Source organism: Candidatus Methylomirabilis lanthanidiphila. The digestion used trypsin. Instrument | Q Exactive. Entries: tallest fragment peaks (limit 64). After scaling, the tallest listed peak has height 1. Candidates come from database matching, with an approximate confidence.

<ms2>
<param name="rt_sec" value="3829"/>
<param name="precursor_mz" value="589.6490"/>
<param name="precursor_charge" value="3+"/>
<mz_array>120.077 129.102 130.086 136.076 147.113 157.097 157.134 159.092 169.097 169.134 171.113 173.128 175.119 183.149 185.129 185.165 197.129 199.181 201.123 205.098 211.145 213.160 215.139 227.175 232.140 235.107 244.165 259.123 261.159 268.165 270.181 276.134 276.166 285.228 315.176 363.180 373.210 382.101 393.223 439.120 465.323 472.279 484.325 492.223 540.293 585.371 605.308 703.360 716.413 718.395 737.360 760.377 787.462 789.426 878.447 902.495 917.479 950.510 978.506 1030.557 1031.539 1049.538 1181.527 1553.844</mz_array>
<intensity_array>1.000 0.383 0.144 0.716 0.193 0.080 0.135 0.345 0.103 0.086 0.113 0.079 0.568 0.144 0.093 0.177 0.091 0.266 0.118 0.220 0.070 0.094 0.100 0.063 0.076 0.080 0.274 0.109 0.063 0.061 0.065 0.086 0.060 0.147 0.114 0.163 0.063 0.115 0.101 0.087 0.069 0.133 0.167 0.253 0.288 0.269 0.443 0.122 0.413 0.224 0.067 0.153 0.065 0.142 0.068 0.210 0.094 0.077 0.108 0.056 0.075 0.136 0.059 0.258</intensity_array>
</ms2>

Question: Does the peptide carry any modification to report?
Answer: No modifications to list.

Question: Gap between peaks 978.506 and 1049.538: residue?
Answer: Taking the difference yields 71.032, in agreement with alanine (A), residue mass 71.037.

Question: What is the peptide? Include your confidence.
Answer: SPISHTNLGAALLEMGR (secure, 98%)

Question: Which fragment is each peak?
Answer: 157.097 [a2]; 175.119 [y1]; 232.140 [y2]; 270.181 [a3]; 363.180 [y3]; 492.223 [y4]; 605.308 [y5]; 718.395 [y6]; 737.360 [b7]; 789.426 [y7]; 917.479 [y9]; 950.510 [a10]; 978.506 [b10]; 1030.557 [y10]; 1031.539 [b11-H2O]; 1049.538 [b11]

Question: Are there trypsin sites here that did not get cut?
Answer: No missed cleavages.

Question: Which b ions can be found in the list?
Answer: b7, b10 and b11.

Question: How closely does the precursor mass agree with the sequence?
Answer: The error is +6.0 ppm, given a calculated m/z of 589.6454.

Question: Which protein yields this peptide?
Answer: Membrane protein (MELA_02078, A0A564ZKI2), residues 634 to 650.